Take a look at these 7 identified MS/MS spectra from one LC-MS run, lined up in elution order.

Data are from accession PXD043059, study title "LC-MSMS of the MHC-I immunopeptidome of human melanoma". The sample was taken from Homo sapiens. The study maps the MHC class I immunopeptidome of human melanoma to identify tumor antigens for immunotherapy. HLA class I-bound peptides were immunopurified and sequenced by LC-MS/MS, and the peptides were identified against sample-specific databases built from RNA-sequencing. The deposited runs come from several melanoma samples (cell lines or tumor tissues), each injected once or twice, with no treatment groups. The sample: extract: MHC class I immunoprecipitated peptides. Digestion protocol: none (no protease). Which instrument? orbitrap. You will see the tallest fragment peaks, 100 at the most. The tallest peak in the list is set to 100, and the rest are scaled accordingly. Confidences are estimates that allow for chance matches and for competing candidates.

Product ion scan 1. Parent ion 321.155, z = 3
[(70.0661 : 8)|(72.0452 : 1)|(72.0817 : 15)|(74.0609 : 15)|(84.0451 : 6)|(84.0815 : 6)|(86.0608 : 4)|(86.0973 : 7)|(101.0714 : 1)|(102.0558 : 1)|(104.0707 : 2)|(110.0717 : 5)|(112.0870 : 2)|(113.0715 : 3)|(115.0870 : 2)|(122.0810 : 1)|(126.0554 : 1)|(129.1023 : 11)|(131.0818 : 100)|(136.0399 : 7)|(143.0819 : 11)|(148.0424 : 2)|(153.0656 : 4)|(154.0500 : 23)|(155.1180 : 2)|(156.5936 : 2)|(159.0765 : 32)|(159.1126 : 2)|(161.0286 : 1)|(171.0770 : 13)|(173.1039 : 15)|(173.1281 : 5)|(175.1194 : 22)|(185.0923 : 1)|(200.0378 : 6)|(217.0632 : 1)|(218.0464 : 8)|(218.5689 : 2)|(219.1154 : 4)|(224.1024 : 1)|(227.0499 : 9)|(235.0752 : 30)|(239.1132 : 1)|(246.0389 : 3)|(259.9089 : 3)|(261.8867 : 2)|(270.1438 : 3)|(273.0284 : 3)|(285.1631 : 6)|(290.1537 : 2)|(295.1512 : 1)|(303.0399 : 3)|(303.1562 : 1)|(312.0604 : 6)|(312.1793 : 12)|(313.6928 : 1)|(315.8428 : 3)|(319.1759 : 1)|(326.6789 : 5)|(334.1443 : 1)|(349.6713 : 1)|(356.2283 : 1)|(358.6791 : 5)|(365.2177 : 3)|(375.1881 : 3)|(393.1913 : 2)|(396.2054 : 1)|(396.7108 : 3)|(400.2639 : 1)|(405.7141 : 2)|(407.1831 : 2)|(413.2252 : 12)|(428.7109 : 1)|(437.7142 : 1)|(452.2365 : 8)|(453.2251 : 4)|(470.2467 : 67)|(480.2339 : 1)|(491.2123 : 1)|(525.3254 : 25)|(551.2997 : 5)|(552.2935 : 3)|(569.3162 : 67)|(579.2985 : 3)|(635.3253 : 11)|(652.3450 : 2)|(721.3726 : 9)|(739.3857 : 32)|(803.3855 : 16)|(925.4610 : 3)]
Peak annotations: 175.1194 is y_1 | 312.1793 is y_2 | 156.5936 is y_2^2 | 413.2252 is y_3 | 470.2467 is y_4 | 569.3162 is y_5 | 285.1631 is y_5^2 | 358.6791 is y_6^2 | 803.3855 is y_7 | 437.7142 is y_8^2 | 159.0765 is b_2 | 295.1512 is y_2-17 | 396.2054 is y_3-17 | 452.2365 is y_4-18 | 453.2251 is y_4-17 | 551.2997 is y_5-18 | 552.2935 is y_5-17 | 326.6789 is y_6-64^2 | 349.6713 is y_6-18^2 | 739.3857 is y_7-64 | 393.1913 is y_7-18^2 | 405.7141 is y_8-64^2 | 428.7109 is y_8-18^2 | 131.0818 is a_2 | 217.0632 is int SM[Oxidation]-18 | 235.0752 is int SM[Oxidation] | 239.1132 is int TH | 334.1443 is int SM[Oxidation]V | 72.0817 is imm V | 74.0609 is imm T | 110.0717 is imm H | 112.0870 is imm R-17
Best hit: SASM[Oxidation]VGTHR (confidence 99%)

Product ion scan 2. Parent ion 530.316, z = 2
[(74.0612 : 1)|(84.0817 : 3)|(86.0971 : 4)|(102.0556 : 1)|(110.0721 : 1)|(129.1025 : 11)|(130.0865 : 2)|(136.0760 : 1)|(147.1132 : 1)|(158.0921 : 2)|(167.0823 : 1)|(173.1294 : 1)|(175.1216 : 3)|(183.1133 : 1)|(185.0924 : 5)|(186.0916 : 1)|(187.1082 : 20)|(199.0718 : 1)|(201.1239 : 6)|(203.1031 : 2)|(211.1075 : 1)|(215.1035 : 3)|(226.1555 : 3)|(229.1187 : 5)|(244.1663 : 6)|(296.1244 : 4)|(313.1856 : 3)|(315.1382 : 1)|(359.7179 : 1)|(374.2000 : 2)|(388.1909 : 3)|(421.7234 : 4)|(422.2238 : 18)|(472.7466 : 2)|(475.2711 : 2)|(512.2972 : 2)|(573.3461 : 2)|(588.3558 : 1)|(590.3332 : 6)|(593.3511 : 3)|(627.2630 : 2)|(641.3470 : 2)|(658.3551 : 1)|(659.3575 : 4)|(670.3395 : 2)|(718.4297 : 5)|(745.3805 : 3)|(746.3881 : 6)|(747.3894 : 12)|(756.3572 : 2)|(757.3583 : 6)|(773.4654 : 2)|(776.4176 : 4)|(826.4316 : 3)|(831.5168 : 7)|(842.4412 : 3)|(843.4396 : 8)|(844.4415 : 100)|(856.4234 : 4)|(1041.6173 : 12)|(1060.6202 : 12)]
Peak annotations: 147.1132 is y_1 | 244.1663 is y_2 | 590.3332 is y_5 | 718.4297 is y_6 | 359.7179 is y_6^2 | 831.5168 is y_7 | 229.1187 is b_2 | 129.1025 is y_1-18 | 130.0865 is y_1-17 | 226.1555 is y_2-18 | 211.1075 is b_2-18 | 102.0556 is a_1 | 201.1239 is a_2 | 84.0817 is imm K-17 | 86.0971 is imm L/I
Best hit: EVIKSMKPK (confidence 90%)

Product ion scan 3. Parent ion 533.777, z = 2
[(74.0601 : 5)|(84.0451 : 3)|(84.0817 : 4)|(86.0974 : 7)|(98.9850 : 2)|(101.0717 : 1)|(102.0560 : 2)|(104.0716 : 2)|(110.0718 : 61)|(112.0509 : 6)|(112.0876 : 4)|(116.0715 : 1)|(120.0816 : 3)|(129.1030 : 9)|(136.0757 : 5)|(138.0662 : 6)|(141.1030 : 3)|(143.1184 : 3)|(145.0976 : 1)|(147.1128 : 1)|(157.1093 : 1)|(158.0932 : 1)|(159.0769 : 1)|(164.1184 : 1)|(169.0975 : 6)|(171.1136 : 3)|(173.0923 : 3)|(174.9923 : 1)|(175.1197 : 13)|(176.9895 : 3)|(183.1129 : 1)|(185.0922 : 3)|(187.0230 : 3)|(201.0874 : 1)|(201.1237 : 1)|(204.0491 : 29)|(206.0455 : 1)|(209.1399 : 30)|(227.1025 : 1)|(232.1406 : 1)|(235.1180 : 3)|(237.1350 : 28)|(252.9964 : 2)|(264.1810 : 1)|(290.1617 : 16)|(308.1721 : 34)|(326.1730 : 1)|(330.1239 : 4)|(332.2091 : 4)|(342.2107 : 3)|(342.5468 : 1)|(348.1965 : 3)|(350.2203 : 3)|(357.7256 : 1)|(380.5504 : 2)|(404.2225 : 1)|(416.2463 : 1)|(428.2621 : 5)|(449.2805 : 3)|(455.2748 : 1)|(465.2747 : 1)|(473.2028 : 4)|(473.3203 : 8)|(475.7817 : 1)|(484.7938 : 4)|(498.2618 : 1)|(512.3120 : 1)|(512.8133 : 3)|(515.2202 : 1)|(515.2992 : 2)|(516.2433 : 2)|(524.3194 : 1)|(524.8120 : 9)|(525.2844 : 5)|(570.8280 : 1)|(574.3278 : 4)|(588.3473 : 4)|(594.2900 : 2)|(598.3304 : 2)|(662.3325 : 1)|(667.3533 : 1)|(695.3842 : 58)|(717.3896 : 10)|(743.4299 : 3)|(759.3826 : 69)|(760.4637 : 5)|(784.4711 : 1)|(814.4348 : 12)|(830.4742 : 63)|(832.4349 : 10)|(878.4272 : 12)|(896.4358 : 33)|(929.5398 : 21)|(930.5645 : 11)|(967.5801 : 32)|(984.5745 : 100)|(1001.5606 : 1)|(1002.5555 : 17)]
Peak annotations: 175.1197 is y_1 | 232.1406 is y_2 | 428.2621 is y_4 | 515.2992 is y_5 | 662.3325 is y_6 | 759.3826 is y_7 | 896.4358 is y_8 | 498.2618 is y_9^2 | 171.1136 is b_2 | 308.1721 is b_3 | 157.1093 is y_1-18 | 158.0932 is y_1-17 | 598.3304 is y_6-64 | 695.3842 is y_7-64 | 878.4272 is y_8-18 | 290.1617 is b_3-18 | 143.1184 is a_2 | 110.0718 is imm H | 112.0876 is imm R-17
Best hit: AVHPM[Oxidation]SPVGR (confidence 99%)
Further peaks fit a co-eluting peptide: HVIEDIKGR, charge 2, m/z 533.80; its peaks: 237.1350 is b_2 | 350.2203 is b_3 | 473.3203 is y_4 | 588.3473 is y_5 | 594.2900 is b_5 | 717.3896 is y_6 | 830.4742 is y_7 | 929.5398 is y_8

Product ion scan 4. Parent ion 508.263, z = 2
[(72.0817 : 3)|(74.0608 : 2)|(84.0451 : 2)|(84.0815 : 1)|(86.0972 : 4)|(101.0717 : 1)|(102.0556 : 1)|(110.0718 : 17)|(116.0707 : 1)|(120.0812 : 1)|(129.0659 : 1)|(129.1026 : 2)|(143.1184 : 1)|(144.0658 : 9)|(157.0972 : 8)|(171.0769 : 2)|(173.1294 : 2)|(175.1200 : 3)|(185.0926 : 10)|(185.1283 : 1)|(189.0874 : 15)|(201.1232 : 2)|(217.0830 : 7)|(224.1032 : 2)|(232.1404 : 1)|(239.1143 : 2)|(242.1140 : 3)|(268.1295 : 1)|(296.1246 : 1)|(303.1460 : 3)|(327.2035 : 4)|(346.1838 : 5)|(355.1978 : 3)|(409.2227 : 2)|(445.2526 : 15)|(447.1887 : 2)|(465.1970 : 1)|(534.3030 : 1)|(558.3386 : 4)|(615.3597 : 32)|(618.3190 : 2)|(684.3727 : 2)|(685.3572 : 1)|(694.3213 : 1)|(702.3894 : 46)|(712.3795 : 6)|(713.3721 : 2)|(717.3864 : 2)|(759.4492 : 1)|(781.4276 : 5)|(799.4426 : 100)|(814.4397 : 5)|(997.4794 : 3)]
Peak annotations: 175.1200 is y_1 | 232.1404 is y_2 | 346.1838 is y_3 | 445.2526 is y_4 | 558.3386 is y_5 | 615.3597 is y_6 | 702.3894 is y_7 | 799.4426 is y_8 | 217.0830 is b_2 | 684.3727 is y_7-18 | 685.3572 is y_7-17 | 781.4276 is y_8-18 | 296.1246 is b_3-18 | 189.0874 is a_2 | 157.0972 is int PS-28 | 185.0926 is int PS | 224.1032 is int PSG-18 | 242.1140 is int PSG | 327.2035 is int LVN | 355.1978 is int PSGL | 72.0817 is imm V | 74.0608 is imm T | 86.0972 is imm L/I
Best hit: DTPSGLVNGR (confidence 99%)

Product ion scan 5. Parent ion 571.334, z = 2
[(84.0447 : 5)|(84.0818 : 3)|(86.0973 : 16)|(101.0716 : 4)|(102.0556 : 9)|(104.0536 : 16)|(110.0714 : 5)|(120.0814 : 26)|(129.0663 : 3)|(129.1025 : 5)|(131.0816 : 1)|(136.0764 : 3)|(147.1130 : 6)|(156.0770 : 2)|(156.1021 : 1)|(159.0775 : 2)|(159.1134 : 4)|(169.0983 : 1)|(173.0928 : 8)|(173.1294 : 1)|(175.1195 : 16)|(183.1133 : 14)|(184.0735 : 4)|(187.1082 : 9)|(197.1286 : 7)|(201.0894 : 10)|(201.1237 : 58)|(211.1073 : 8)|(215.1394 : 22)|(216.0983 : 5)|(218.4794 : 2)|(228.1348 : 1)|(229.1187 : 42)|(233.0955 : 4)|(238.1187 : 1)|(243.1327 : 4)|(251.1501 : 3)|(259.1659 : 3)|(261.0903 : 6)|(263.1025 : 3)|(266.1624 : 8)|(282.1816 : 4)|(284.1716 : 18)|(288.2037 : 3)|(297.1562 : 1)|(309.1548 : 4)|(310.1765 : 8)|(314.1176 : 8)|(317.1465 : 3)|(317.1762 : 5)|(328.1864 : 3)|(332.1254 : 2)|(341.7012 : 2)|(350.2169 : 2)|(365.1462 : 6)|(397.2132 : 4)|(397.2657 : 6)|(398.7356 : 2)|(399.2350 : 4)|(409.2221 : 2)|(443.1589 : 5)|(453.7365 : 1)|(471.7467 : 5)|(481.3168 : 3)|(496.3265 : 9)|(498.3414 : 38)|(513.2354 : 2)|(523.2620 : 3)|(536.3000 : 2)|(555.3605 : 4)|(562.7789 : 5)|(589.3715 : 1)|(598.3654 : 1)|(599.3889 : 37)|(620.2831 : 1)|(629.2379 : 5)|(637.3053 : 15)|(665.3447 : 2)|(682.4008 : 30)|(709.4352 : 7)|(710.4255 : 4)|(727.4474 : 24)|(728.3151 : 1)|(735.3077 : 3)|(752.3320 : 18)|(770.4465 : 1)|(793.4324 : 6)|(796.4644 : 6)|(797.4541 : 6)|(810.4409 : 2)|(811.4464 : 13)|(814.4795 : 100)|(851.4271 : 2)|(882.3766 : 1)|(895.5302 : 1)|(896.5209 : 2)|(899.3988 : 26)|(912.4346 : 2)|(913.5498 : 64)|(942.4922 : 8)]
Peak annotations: 175.1195 is y_1 | 288.2037 is y_2 | 498.3414 is y_4 | 599.3889 is y_5 | 727.4474 is y_6 | 814.4795 is y_7 | 913.5498 is y_8 | 229.1187 is b_2 | 328.1864 is b_3 | 481.3168 is y_4-17 | 709.4352 is y_6-18 | 710.4255 is y_6-17 | 796.4644 is y_7-18 | 797.4541 is y_7-17 | 398.7356 is y_7-18^2 | 399.2350 is y_7-17^2 | 895.5302 is y_8-18 | 896.5209 is y_8-17 | 211.1073 is b_2-18 | 310.1765 is b_3-18 | 397.2132 is b_4-18 | 102.0556 is a_1 | 201.1237 is a_2 | 159.1134 is int VS-28 | 169.0983 is int VS-18 | 187.1082 is int VS | 216.0983 is int SQ | 317.1465 is int SQT | 84.0447 is imm E-18 | 86.0973 is imm L/I | 101.0716 is imm Q
Best hit: EVVSQTPLLR (confidence 99%)
Further peaks fit a co-eluting peptide: EAMEWVIHK, charge 2, m/z 571.79; its peaks: 147.1130 is y_1 | 201.0894 is b_2 | 284.1716 is y_2 | 332.1254 is b_3 | 496.3265 is y_4 | 682.4008 is y_5 | 811.4464 is y_6 | 942.4922 is y_7

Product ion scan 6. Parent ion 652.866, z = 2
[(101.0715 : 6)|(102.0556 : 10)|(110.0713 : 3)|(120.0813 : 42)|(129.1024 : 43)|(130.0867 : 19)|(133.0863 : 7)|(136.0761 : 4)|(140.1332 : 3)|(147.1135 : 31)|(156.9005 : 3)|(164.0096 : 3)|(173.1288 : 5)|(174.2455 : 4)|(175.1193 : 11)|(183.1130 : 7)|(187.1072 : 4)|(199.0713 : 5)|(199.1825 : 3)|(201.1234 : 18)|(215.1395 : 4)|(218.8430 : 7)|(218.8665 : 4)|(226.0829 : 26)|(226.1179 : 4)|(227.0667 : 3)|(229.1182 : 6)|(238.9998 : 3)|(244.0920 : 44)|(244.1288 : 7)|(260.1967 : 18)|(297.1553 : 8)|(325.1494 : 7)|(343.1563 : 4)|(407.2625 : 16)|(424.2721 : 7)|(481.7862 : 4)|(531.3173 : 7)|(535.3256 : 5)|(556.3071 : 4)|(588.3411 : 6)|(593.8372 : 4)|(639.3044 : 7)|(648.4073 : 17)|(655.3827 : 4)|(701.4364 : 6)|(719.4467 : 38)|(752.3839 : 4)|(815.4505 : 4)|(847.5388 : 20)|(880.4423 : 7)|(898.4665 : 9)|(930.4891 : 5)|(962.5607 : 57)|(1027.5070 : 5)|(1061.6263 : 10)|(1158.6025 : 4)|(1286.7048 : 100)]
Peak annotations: 147.1135 is y_1 | 260.1967 is y_2 | 407.2625 is y_3 | 535.3256 is y_4 | 648.4073 is y_5 | 719.4467 is y_6 | 847.5388 is y_7 | 424.2721 is y_7^2 | 962.5607 is y_8 | 481.7862 is y_8^2 | 1061.6263 is y_9 | 531.3173 is y_9^2 | 588.3411 is y_10^2 | 244.0920 is b_2 | 343.1563 is b_3 | 898.4665 is b_8 | 1158.6025 is b_10 | 129.1024 is y_1-18 | 130.0867 is y_1-17 | 226.0829 is b_2-18 | 227.0667 is b_2-17 | 325.1494 is b_3-18 | 639.3044 is b_6-18 | 752.3839 is b_7-18 | 880.4423 is b_8-18 | 1027.5070 is b_9-18 | 102.0556 is a_1 | 244.1288 is int DK | 101.0715 is imm Q | 120.0813 is imm F
Best hit: ENVDKALQFLK (confidence 99%)

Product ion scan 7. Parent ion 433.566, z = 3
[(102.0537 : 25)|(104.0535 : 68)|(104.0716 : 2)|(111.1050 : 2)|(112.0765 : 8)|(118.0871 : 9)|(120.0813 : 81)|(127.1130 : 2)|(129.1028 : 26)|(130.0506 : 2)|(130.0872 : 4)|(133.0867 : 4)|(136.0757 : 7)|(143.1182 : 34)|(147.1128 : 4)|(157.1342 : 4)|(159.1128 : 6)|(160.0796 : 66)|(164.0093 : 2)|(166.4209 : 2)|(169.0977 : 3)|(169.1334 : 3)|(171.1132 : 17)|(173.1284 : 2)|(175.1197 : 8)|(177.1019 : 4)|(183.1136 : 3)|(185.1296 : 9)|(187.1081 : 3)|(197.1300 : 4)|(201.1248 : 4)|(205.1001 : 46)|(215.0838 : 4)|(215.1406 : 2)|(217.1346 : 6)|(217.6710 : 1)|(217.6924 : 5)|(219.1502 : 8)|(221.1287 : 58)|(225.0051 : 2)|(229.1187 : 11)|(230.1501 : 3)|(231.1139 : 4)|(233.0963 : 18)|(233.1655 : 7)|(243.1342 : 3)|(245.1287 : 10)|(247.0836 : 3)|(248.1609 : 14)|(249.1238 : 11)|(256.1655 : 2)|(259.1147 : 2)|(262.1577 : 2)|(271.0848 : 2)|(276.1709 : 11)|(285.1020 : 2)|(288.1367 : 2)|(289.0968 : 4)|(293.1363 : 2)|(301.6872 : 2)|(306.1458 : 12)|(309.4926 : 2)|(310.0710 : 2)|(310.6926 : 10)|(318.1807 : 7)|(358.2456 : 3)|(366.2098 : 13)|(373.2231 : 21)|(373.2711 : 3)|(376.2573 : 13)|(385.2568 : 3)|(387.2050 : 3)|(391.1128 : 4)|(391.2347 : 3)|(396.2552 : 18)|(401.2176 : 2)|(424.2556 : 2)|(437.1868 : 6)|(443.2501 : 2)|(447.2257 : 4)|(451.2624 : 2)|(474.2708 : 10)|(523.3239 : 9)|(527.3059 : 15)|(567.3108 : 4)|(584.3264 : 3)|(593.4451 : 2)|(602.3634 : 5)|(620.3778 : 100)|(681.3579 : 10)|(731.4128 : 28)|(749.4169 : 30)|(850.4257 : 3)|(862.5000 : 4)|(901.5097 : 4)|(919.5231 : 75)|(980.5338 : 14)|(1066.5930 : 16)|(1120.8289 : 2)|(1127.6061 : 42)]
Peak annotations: 147.1128 is y_1 | 248.1609 is y_2 | 376.2573 is y_3 | 523.3239 is y_4 | 620.3778 is y_5 | 310.6926 is y_5^2 | 749.4169 is y_6 | 862.5000 is y_7 | 919.5231 is y_8 | 1066.5930 is y_9 | 584.3264 is y_10^2 | 233.0963 is b_2 | 437.1868 is b_4 | 129.1028 is y_1-18 | 130.0872 is y_1-17 | 230.1501 is y_2-18 | 358.2456 is y_3-18 | 602.3634 is y_5-18 | 301.6872 is y_5-18^2 | 731.4128 is y_6-18 | 366.2098 is y_6-18^2 | 901.5097 is y_8-18 | 451.2624 is y_8-18^2 | 215.0838 is b_2-18 | 205.1001 is a_2 | 143.1182 is int GI-28 | 171.1132 is int GI | 215.1406 is int IE-28 | 217.1346 is int PF-28 | 221.1287 is int TF-28 | 231.1139 is int TF-18 | 243.1342 is int IE | 245.1287 is int PF | 249.1238 is int TF | 276.1709 is int FK | 288.1367 is int TFG-18 | 306.1458 is int TFG | 318.1807 is int FGI | 373.2231 is int PFK | 447.2257 is int FGIE | 474.2708 is int PFKT | 102.0537 is imm E | 104.0535 is imm M | 120.0813 is imm F
Best hit: MTFGIEPFKTK (confidence 99%)